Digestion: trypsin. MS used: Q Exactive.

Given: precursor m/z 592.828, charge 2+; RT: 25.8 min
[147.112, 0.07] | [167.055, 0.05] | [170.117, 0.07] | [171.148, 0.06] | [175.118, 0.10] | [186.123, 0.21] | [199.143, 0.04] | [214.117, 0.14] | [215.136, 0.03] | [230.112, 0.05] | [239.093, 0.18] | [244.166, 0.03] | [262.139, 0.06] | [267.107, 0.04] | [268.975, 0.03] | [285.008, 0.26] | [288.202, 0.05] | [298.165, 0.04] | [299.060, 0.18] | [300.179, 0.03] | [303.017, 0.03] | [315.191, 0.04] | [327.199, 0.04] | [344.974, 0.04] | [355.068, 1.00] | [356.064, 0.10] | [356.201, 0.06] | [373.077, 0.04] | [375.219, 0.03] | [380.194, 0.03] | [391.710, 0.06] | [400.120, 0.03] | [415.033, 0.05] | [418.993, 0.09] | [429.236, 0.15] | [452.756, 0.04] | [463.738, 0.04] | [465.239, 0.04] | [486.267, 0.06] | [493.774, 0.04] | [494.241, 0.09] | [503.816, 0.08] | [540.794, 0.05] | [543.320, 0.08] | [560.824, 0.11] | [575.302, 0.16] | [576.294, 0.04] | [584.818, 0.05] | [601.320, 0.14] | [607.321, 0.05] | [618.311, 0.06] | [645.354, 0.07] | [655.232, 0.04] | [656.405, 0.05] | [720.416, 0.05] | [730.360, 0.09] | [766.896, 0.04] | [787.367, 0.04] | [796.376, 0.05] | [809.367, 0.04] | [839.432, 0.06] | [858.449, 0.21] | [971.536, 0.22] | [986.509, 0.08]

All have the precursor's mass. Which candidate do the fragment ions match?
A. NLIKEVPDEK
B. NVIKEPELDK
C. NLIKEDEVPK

B - NVIKEPELDK. Matching the b and y ions to the spectrum gives 1 for A, 10 for B and 2 for C.

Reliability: 99%
Assigned peaks: y1 at 147.11, y2 at 262.14, y3 at 375.22, y5 at 601.32, y6 at 730.36, y7 at 858.45, y8 at 971.54, y8(2+) at 486.27, b2 at 214.12, b3 at 327.20, a2 at 186.12